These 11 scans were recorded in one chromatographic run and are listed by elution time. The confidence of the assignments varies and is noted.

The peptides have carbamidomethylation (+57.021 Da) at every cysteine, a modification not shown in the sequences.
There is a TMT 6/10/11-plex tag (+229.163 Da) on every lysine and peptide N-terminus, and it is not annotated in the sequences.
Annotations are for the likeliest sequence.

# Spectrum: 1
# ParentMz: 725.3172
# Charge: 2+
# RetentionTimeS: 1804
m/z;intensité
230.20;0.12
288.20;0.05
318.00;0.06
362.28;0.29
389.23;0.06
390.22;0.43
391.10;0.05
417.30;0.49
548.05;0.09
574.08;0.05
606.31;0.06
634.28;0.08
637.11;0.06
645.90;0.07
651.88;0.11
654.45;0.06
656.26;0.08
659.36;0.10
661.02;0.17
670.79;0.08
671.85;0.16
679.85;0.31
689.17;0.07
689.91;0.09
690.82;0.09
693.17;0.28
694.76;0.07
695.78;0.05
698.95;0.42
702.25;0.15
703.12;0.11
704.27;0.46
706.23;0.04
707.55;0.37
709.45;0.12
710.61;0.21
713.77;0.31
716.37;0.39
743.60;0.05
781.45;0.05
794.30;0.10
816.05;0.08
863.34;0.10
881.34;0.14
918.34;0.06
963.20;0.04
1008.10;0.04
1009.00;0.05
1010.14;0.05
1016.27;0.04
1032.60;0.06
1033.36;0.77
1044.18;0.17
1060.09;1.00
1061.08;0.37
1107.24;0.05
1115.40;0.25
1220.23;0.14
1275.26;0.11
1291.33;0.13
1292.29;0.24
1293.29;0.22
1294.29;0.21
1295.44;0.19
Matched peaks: [(656.26, "y5"), (816.05, "y6"), (963.20, "y7"), (1060.09, "y8"), (390.22, "b1"), (634.28, "b3"), (794.30, "b4"), (881.34, "b5"), (1044.18, "b6"), (1115.40, "b7"), (1275.26, "b8"), (318.00, "y2-NH3"), (389.23, "y3-NH3"), (863.34, "b5-H2O"), (362.28, "a1"), (606.31, "a3"), (716.37, "p-H2O(2+)"), (391.10, "b1 M+1"), (1061.08, "y8 M+1")]
Candidates:
* CPFCSYACR - 0.99
Chemical formula: C58[13C]4H93N16[15N]O17S3
Theoretical neutral mass: 1448.6202 Da
Precursor error: -0.2 ppm
Cleavages seen: 8 of 8
Protein match: Zinc finger protein Helios (IKZF2, Q9UKS7)
Order taken from the database: none

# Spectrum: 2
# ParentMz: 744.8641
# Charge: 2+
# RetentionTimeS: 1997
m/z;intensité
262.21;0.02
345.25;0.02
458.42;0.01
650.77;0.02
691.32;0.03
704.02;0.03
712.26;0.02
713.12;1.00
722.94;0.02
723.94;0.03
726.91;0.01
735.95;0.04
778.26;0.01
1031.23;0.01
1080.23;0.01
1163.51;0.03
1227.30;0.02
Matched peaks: [(262.21, "y2"), (345.25, "b1"), (735.95, "p-H2O(2+)")]
Candidates:
* DLSGM(+15.99)FTTESR - 0.90
Chemical formula: C59[13C]4H102N15[15N]O23S
Theoretical neutral mass: 1487.7129 Da
Precursor error: +0.5 ppm
Cleavages seen: 2 of 10
Protein match: Cleavage and polyadenylation specificity factor subunit 1 (CPSF1, Q10570)
Order taken from the database: L2-E9, S10-R11

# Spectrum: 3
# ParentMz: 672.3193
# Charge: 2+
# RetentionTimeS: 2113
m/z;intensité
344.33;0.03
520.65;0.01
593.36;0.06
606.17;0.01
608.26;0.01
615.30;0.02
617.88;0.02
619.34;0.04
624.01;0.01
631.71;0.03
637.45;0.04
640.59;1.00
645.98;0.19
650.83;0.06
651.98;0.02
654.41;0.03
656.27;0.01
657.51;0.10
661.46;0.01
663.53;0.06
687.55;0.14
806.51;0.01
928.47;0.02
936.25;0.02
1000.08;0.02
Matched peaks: [(657.51, "y5"), (344.33, "b1"), (687.55, "b4"), (640.59, "y5-NH3"), (663.53, "p-H2O(2+)")]
Candidates:
* NPMDFSTM(+15.99)R - 0.80

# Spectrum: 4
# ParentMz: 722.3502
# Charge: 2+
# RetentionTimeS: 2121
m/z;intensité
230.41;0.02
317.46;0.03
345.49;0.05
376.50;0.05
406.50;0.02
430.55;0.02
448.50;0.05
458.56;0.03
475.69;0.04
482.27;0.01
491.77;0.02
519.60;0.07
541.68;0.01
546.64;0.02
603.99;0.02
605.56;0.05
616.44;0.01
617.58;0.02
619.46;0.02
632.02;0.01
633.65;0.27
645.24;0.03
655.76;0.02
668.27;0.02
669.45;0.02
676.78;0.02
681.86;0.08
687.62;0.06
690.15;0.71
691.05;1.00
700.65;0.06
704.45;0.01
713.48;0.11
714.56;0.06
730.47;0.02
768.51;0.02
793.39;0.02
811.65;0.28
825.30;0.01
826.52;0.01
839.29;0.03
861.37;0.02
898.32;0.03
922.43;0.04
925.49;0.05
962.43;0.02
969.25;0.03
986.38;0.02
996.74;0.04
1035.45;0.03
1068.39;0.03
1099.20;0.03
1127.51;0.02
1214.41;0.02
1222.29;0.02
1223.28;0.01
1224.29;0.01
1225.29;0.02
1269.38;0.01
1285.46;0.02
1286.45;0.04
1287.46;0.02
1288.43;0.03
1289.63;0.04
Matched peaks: [(345.49, "b1"), (458.56, "b2"), (605.56, "b3"), (317.46, "a1"), (713.48, "p-H2O(2+)")]
Candidates:
* DLM(+15.99)ANATCFR - 0.90
Chemical formula: C57[13C]4H99N16[15N]O19S2
Theoretical neutral mass: 1442.6849 Da
Precursor error: +0.6 ppm
Cleavages seen: 3 of 9
Protein match: Isoform A of Protein SON (SON, P18583-2)
Order taken from the database: A4-R10

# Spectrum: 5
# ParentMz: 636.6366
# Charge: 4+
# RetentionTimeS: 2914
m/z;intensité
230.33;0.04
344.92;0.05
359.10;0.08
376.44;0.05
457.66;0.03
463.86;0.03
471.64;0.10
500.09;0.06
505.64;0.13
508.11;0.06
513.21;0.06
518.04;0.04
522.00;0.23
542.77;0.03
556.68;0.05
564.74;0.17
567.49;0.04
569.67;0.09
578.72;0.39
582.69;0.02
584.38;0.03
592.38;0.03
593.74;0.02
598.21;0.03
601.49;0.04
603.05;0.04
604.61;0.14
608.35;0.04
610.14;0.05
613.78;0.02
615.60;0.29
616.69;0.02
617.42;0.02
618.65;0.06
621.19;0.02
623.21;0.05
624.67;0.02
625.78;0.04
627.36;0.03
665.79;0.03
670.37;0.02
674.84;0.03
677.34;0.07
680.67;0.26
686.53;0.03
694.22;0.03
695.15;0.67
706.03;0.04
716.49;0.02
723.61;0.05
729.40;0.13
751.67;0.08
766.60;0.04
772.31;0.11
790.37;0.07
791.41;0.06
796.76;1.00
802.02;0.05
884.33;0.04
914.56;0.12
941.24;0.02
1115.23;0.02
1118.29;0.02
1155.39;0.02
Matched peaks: [(376.44, "y1"), (677.34, "y4"), (603.05, "y7(2+)"), (695.15, "y9(2+)"), (751.67, "y10(2+)"), (802.02, "y11(2+)"), (914.56, "y13(2+)"), (729.40, "y14(3+)"), (359.10, "b1"), (716.49, "b2"), (471.64, "b4(2+)"), (522.00, "b5(2+)"), (578.72, "b6(2+)"), (670.37, "b8(2+)"), (706.03, "b9(2+)"), (680.67, "b13(3+)")]
Candidates:
* EKPQTLPSAVKGDEK - 0.99
Chemical formula: C102[13C]16H199N23[15N]4O33
Theoretical neutral mass: 2542.5142 Da
Precursor error: +1.2 ppm
Cleavages seen: 10 of 14
Protein match: Nuclear inhibitor of protein phosphatase 1 (PPP1R8, Q12972)
Order taken from the database: P3-Q4, P7-S8, V10-K11, G12-D13

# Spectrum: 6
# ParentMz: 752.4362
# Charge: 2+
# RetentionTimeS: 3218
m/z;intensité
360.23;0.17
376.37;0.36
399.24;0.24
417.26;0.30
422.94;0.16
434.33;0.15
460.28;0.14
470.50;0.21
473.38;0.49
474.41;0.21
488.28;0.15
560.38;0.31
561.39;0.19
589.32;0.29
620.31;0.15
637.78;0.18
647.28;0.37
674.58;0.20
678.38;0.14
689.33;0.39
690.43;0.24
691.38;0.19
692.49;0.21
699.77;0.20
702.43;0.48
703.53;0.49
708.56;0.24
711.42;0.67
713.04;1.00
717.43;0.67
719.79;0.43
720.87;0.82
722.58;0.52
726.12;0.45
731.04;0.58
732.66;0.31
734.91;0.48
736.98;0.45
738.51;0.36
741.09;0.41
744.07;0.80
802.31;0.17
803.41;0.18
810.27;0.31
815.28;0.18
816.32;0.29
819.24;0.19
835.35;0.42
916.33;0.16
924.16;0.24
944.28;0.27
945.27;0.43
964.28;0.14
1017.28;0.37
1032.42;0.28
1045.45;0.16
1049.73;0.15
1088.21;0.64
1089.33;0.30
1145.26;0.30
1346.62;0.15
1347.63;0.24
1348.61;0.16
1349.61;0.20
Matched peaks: [(376.37, "y1"), (473.38, "y2"), (560.38, "y3"), (689.33, "y4"), (460.28, "b2"), (589.32, "b3"), (702.43, "b4"), (474.41, "y2 M+1")]
Candidates:
* TEELIESPK - 0.90
Chemical formula: C61[13C]8H116N12[15N]2O22
Theoretical neutral mass: 1502.8598 Da
Precursor error: -1.3 ppm
Cleavages seen: 7 of 8
Protein match: Protein SCAF11 (SCAF11, Q99590)
Order taken from the database: T1-E2

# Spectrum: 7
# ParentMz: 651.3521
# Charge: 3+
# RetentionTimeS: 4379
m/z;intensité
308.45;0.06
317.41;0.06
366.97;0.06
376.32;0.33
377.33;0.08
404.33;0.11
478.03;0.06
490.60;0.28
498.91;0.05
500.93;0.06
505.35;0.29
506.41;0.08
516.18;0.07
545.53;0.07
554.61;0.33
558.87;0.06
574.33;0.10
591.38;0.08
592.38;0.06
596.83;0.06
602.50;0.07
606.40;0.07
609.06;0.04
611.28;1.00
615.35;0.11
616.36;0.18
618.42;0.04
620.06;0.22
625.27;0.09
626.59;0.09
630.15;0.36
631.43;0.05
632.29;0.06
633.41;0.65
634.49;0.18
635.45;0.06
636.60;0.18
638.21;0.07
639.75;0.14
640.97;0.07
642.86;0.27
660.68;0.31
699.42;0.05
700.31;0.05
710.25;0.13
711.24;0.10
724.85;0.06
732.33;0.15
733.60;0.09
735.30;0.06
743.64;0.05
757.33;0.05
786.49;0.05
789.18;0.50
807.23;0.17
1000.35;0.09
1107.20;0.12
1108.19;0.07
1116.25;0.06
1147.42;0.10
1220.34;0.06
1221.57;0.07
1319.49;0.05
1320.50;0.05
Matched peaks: [(376.32, "y1"), (505.35, "y2"), (633.41, "y3"), (317.41, "y3(2+)"), (732.33, "y4"), (606.40, "b3"), (735.30, "b4"), (490.60, "b6(2+)"), (554.61, "b7(2+)"), (611.28, "b8(2+)"), (660.68, "b9(2+)"), (789.18, "b11(2+)"), (615.35, "y3-H2O"), (616.36, "y3-NH3"), (506.41, "y2 M+1"), (634.49, "y3 M+1")]
Candidates:
* FTQEDEQLVQEK - 0.99
Chemical formula: C80[13C]8H140N18[15N]2O29
Theoretical neutral mass: 1951.0304 Da
Precursor error: +2.1 ppm
Cleavages seen: 8 of 11
Protein match: NFX1-type zinc finger-containing protein 1 (ZNFX1, Q9P2E3)
Order taken from the database: F1-Q3, D5-E6

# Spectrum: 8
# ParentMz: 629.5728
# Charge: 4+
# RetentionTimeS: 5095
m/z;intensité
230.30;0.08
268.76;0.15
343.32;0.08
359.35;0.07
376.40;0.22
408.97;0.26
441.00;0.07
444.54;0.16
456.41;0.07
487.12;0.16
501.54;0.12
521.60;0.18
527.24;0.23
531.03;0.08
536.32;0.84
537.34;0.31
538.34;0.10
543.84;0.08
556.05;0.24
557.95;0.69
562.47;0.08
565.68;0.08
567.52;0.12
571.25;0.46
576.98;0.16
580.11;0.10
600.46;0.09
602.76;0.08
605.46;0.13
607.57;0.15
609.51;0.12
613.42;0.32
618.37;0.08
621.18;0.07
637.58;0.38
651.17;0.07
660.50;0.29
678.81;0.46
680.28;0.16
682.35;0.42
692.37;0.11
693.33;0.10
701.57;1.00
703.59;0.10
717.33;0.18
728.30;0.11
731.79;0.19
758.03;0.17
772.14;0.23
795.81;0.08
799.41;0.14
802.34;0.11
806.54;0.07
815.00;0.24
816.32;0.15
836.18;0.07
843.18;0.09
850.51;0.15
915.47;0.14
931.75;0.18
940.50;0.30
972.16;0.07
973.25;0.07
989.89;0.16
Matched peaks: [(441.00, "y6(2+)"), (556.05, "y8(2+)"), (637.58, "y9(2+)"), (701.57, "y10(2+)"), (758.03, "y11(2+)"), (815.00, "y12(2+)"), (543.84, "y12(3+)"), (850.51, "y13(2+)"), (567.52, "y13(3+)"), (618.37, "b3"), (717.33, "b4"), (816.32, "b5"), (557.95, "b8(2+)"), (703.59, "b10(2+)"), (799.41, "b5-NH3"), (600.46, "y14(3+) or b3-H2O")]
Candidates:
* MQEVVANLQYDDGSGM(+15.99)KR - 0.99
Chemical formula: C100[13C]8H177N27[15N]2O35S2
Theoretical neutral mass: 2514.2612 Da
Precursor error: +0.3 ppm
Cleavages seen: 9 of 17
Protein match: DNA damage-binding protein 1 (DDB1, Q16531)
Order taken from the database: M1-E3, G13-R18

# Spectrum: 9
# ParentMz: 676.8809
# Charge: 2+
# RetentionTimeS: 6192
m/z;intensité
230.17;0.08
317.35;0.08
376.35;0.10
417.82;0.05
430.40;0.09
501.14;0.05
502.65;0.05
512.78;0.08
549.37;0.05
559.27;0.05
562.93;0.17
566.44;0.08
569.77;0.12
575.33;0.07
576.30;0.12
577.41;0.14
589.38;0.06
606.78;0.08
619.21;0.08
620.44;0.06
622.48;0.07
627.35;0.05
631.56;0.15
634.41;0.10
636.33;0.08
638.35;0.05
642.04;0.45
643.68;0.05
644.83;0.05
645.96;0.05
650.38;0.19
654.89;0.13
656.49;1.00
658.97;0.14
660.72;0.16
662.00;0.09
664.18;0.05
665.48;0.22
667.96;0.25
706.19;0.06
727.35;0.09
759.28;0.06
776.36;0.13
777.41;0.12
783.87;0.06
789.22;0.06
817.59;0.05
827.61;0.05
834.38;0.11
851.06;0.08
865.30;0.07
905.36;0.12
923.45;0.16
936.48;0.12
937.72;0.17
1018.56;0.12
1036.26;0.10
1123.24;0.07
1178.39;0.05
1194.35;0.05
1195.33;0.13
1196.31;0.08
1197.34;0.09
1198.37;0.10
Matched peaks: [(576.30, "y5"), (776.36, "y7"), (923.45, "y8"), (1036.26, "y9"), (430.40, "b2"), (577.41, "b3"), (834.38, "b6"), (1018.56, "b8"), (1178.39, "b9"), (501.14, "y4-H2O"), (549.37, "a3"), (650.38, "a4"), (905.36, "b7 or y8-H2O"), (667.96, "p-H2O(2+)")]
Candidates:
* SLFTVGALCR - 0.99
Chemical formula: C57[13C]4H102N15[15N]O16S
Theoretical neutral mass: 1351.7485 Da
Precursor error: -0.9 ppm
Cleavages seen: 7 of 9
Protein match: Nipped-B-like protein (NIPBL, Q6KC79)
Order taken from the database: T4-V5, A7-L8

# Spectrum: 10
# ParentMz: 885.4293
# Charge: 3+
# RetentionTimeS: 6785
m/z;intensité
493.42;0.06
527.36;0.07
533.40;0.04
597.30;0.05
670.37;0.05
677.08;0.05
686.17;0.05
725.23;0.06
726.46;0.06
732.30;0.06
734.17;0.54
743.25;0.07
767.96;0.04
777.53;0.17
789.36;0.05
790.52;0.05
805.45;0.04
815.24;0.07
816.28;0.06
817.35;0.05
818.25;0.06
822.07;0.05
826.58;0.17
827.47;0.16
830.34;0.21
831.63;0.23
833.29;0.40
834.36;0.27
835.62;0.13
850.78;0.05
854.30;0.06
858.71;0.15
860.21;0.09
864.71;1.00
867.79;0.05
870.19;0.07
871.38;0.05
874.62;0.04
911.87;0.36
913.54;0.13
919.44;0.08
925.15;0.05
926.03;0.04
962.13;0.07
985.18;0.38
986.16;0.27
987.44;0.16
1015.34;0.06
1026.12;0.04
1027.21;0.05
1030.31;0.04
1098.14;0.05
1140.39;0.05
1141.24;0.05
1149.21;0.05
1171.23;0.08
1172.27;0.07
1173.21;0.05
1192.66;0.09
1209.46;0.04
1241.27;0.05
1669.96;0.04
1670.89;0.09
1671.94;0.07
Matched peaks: [(597.30, "y4"), (734.17, "y5"), (911.87, "y14(2+)"), (962.13, "y15(2+)"), (1149.21, "y18(2+)"), (732.30, "b4"), (833.29, "b5"), (913.54, "b6-NH3"), (834.36, "b5 M+1")]
Candidates:
* QFNLTPPICEQAEYHM(+15.99)FQR - 0.90
Chemical formula: C115[13C]4H177N30[15N]O34S2
Theoretical neutral mass: 2653.2620 Da
Precursor error: +1.5 ppm
Cleavages seen: 5 of 18
Protein match: Voltage-gated potassium channel subunit beta-2 (KCNAB2, Q13303)
Order taken from the database: F2-L4, P6-Y14, M16-R19

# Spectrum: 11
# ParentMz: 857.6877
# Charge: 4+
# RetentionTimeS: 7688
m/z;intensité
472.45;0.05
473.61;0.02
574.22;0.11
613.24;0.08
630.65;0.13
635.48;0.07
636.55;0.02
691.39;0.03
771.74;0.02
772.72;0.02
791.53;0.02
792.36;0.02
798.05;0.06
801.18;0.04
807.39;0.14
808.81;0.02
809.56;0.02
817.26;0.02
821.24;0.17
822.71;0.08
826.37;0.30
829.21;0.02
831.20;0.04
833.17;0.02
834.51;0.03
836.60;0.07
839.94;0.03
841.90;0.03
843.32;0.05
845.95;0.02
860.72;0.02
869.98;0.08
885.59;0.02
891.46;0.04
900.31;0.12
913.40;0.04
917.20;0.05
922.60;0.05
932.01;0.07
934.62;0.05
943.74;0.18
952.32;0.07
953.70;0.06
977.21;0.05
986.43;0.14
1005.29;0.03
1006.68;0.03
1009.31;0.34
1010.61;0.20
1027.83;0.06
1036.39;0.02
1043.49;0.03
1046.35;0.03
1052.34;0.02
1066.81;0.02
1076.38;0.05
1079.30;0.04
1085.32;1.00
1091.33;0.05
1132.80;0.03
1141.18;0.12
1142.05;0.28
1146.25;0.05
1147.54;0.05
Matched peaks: [(821.24, "y6"), (952.32, "y7"), (1009.31, "y8"), (630.65, "y10(2+)"), (1005.29, "b8"), (843.32, "b14(2+)"), (900.31, "b15(2+)"), (943.74, "b16(2+)"), (1142.05, "b20(2+)"), (869.98, "b23(3+)")]
Candidates:
* SGSTESLNPRPQTTISPADLHGMWYPTVR - 0.99
Chemical formula: C147[13C]4H236N41[15N]O47S
Theoretical neutral mass: 3426.7193 Da
Precursor error: +0.7 ppm
Cleavages seen: 9 of 28
Protein match: Conserved oligomeric Golgi complex subunit 3 (COG3, Q96JB2)
Order taken from the database: S1-N8, P9-T14, P17-D19, W24-R29

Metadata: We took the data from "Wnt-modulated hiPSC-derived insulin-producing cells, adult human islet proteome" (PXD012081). Biological source: Homo sapiens. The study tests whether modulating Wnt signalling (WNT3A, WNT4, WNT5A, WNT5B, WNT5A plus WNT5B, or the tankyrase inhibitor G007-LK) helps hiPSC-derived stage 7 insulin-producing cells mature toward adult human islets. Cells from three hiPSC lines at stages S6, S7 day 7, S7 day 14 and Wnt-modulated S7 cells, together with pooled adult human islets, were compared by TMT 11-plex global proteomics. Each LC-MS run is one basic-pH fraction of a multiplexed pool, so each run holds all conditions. Experimental condition: run type: fraction series; material: hiPSC-derived pancreatic endocrine cells and adult pancreatic islets (mixed in TMT pool); extract: basic pH reversed-phase peptide fraction. Proteolysis: trypsin. Tandem mass spectra were obtained on Orbitrap Fusion by means of CID fragmentation. Fragments were measured at unit resolution, so match them within 0.5 m/z.